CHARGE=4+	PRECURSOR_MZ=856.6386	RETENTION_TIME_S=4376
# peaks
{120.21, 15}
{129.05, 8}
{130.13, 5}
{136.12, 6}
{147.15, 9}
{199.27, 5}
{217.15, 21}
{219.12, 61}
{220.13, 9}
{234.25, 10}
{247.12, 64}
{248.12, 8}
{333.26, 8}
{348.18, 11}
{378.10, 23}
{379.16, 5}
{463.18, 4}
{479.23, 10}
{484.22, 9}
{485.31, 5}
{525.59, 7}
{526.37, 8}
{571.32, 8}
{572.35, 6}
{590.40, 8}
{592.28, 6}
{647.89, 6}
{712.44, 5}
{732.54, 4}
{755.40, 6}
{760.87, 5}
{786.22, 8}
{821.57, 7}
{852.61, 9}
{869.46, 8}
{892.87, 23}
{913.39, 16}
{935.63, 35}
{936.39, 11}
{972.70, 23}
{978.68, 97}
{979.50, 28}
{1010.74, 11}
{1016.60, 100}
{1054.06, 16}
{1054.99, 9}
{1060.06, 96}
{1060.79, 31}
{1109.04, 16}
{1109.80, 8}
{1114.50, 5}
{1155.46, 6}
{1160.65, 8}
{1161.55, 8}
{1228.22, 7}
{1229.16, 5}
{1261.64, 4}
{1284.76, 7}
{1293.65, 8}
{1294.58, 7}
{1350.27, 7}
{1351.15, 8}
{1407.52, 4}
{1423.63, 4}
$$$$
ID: VFMIEEAQRPGEYMTAFEDEHGTYIMNSK (secure, 99%)
PTMs: none | Elemental formula: C150H223N37O49S3 | Monoisotopic mass: 3422.5257 Da | Precursor neutral mass: 3422.525 Da | Residues whose order the peaks leave open: E6-R9, P10-T15, A16-F17, E20-H21
Fragment ions:
| m/z | ion |
|---|---|
| 120.21 | imm(F) |
| 129.05 | y1-H2O |
| 136.12 | imm(Y) |
| 147.15 | y1 |
| 217.15 | y2-NH3 |
| 219.12 | a2 |
| 234.25 | y2 |
| 247.12 | b2 |
| 348.18 | y3 |
| 378.10 | b3 |
| 379.16 | b3 M+1 |
| 479.23 | y4 |
| 590.40 | y10(2+) |
| 592.28 | y5 |
| 647.89 | y11(2+) |
| 712.44 | y12(2+) |
| 755.40 | y6 |
| 821.57 | y14(2+) |
| 913.39 | y8 |
| 935.63 | y24(3+) |
| 978.68 | y25(3+) |
| 1016.60 | y26(3+) |
| 1060.06 | y27(3+) |
| 1109.04 | y28(3+) |
| 1160.65 | y20(2+) |
| 1284.76 | b22(2+) |
| 1293.65 | y22-H2O(2+) |
| 1407.52 | b24-H2O(2+) |
| 1423.63 | y12 |

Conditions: Enzyme: trypsin. Instrument used: Orbitrap Fusion. Fragmentation used: HCD. Fragments were measured at unit resolution, so match them within 0.5 m/z.